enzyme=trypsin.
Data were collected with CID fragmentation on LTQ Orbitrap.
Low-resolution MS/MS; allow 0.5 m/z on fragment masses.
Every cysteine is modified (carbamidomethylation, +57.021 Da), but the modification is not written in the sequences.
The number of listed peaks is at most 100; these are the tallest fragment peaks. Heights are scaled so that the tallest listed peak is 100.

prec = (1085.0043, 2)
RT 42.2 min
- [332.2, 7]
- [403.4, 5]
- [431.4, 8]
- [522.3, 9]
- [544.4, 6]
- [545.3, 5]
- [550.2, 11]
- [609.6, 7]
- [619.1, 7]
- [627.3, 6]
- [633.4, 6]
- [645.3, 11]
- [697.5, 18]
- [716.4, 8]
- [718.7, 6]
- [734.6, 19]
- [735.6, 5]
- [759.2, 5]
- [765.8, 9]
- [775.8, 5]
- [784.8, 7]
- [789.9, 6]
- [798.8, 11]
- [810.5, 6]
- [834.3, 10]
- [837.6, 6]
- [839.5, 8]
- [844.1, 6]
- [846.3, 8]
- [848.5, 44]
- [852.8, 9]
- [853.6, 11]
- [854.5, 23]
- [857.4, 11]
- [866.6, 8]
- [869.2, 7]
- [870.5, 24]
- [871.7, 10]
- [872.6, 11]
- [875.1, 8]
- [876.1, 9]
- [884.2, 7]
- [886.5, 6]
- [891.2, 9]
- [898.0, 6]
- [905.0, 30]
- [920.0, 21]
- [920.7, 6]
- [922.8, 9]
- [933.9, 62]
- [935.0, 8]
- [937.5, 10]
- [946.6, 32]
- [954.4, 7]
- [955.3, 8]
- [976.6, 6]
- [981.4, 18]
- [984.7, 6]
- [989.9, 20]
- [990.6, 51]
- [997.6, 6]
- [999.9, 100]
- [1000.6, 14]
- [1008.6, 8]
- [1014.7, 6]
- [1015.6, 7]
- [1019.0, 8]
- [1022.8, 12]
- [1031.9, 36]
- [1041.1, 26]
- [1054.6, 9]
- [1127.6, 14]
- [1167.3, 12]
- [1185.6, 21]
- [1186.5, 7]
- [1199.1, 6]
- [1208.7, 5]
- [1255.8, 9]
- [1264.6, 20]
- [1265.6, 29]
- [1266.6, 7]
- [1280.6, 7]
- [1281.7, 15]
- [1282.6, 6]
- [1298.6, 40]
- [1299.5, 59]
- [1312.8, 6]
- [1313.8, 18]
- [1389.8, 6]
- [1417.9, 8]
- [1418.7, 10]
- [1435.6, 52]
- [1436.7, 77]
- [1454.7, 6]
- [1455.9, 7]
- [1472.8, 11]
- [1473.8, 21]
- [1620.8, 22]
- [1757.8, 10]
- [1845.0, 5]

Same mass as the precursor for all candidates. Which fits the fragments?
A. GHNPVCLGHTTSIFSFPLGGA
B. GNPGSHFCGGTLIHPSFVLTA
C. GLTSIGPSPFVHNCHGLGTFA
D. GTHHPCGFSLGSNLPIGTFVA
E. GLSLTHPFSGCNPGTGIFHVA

B, GNPGSHFCGGTLIHPSFVLTA. Series b and y, matched ions: 0 for A, 21 for B, 4 for C, 5 for D and 8 for E.

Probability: 0.99
Fragment assignments: y(4) 403.4 | a(6) 522.3 | b(6) 550.2 | b(7) 697.5 | y(7)-H2O 716.4 | y(7) 734.6 | y(7) iso1 735.6 | b(8)-H2O 839.5 | y(8)-H2O 853.6 | b(8) 857.4 | a(9) 886.5 | y(17)++ 922.8 | b(18)++ 933.9 | b(10)-NH3 954.4 | y(9) 984.7 | y(19)++ 999.9 | b(11)-H2O 1054.6 | b(12) 1185.6 | b(12) iso1 1186.5 | y(12) 1255.8 | b(13)-H2O 1280.6 | b(13)-NH3 1281.7 | b(13)-NH3 iso1 1282.6 | b(13) 1298.6 | y(13) 1312.8 | b(14)-H2O 1417.9 | b(14)-NH3 1418.7 | b(14) 1435.6 | y(14) 1472.8